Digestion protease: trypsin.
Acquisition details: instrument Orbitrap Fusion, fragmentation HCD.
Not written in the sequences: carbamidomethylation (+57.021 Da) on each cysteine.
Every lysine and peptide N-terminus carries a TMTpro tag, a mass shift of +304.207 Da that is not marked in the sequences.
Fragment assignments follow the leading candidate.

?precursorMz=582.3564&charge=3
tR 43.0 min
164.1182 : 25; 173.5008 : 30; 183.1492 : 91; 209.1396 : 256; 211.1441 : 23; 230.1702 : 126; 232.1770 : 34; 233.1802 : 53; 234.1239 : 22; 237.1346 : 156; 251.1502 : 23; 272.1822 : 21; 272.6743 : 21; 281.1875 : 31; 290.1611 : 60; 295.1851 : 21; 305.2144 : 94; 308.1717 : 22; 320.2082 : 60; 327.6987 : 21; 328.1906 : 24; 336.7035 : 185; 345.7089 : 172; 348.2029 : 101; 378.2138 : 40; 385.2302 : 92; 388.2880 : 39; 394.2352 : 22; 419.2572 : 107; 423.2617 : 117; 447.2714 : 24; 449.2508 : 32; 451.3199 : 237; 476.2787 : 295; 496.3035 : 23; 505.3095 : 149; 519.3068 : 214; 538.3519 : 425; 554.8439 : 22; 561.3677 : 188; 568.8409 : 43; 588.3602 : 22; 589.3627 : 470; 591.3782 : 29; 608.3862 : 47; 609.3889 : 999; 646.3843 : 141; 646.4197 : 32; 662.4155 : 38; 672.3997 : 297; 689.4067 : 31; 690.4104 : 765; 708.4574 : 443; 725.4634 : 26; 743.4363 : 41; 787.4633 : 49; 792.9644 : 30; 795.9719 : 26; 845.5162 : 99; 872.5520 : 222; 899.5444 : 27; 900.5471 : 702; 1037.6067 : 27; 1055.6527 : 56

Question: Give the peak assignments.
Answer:
- 451.3199: y1
- 538.3519: y2
- 609.3889: y3
- 708.4574: y4
- 845.5162: y5
- 423.2617: y5++
- 1055.6527: y7
- 419.2572: b1
- 476.2787: b2
- 589.3627: b3
- 690.4104: b4
- 787.4633: b5
- 900.5471: b6
- 1037.6067: b7
- 519.3068: b7++
- 568.8409: b8++
- 591.3782: y3-H2O
- 672.3997: b4-H2O
- 561.3677: a3
- 662.4155: a4
- 872.5520: a6
- 183.1492: internal PL-CO
- 209.1396: internal HV-CO
- 211.1441: internal PL
- 237.1346: internal HV
- 251.1502: internal LH
- 308.1717: internal HVA
- 348.2029: internal PLH
- 447.2714: internal PLHV
- 449.2508: internal TPLH
- 305.2144: tag ion

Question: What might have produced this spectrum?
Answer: NGITPLHVASK (high)

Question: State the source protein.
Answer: Ankyrin 2 (Ank2, F1M5N3), residues 261 to 271 (shared; other genes: 1).

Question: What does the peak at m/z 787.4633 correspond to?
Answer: mz=787.4633; ion=b5; description=the first 5 residues (NGITP), charge 1+